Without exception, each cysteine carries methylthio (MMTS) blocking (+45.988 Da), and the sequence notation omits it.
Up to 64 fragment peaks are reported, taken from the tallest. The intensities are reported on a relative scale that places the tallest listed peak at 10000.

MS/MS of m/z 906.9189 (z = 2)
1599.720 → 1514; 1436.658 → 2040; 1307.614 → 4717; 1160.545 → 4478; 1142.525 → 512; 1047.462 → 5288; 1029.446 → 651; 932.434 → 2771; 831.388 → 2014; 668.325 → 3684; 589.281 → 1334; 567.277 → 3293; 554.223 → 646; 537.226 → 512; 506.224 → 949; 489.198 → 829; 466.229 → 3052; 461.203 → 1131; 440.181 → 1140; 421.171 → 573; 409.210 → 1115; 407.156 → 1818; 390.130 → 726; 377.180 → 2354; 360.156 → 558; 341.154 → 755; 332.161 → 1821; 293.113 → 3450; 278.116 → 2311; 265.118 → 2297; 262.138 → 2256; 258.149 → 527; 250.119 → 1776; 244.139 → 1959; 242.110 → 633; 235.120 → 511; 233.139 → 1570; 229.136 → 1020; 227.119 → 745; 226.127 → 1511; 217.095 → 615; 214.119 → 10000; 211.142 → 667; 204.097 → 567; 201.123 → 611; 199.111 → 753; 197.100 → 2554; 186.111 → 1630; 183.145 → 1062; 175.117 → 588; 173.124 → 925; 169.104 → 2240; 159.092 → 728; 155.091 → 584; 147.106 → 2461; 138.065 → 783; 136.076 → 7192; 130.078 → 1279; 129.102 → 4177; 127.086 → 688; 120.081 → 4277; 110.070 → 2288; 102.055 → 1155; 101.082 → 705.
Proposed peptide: VNYEFLDTYTTGFDK
Estimated probability: 0.99
PTMs: none
Molecular formula: C84H117N17O28
Calculated monoisotopic mass: 1811.8254 Da
Bonds covered: 12 of 14
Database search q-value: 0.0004
Annotation:
102.055	imm E
120.081	imm F
129.102	y1-H2O
136.076	imm Y
214.119	b2
262.138	y2
265.118	int TY
293.113	int YE
360.156	b3-NH3
377.180	b3
407.156	int NYE
409.210	y3
421.171	int TGFD
440.181	int YEF
466.229	y4
489.198	b4-NH3
506.224	b4
554.223	int NYEF
567.277	y5
668.325	y6
831.388	y7
932.434	y8
1029.446	y9-H2O
1047.462	y9
1142.525	y10-H2O
1160.545	y10
1307.614	y11
1436.658	y12
1599.720	y13

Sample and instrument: Sample: Campylobacter jejuni subsp. jejuni 81116. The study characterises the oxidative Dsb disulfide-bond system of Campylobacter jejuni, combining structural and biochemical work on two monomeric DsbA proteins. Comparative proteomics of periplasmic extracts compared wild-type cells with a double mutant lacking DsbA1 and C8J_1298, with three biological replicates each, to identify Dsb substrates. Sample conditions: strain: 81116; genome: CP000814; material: cells; extract: periplasmic proteins (osmotic shock, TCA precipitation); medium: BHI with 5% fetal bovine serum; time: 16-18 h; setting: microaerobic, 37 °C. The peptides result from digestion with trypsin. The data come from Q Exactive.